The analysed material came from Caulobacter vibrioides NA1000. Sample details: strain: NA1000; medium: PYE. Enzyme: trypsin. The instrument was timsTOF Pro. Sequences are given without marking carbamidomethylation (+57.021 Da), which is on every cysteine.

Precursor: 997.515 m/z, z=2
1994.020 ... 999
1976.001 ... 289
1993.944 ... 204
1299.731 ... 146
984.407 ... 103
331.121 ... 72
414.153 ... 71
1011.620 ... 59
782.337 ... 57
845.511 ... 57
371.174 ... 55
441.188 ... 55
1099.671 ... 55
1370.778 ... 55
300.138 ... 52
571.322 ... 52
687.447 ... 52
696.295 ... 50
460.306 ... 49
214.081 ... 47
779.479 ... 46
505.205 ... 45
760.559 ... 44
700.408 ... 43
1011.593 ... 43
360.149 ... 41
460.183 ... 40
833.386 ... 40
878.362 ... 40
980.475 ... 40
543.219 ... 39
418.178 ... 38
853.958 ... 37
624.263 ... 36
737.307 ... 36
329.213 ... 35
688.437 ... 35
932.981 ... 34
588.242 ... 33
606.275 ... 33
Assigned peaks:
* 460.306 = y4
* 687.447 = y6
* 1011.620 = y10
* 1299.731 = y13
* 1370.778 = y14
* 624.263 = b7
* 782.337 = b9
* 329.213 = y3-H2O
* 878.362 = b10-H2O
* 1994.020 = precursor
Interpretation: GGSSSTFASNSPAGVINLISK (prob. 0.90)
Modified residues: none
Monoisotopic mass: 1993.0116 Da
Explained intensity: 46%
Cleavages seen: 6 of 20
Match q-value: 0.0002
Protein: TonB-dependent receptor (CCNA_03096, A0A0H3CC95)
Order not shown by the fragments: G1-F7, N10-S11, P12-V15, I16-N17, L18-K21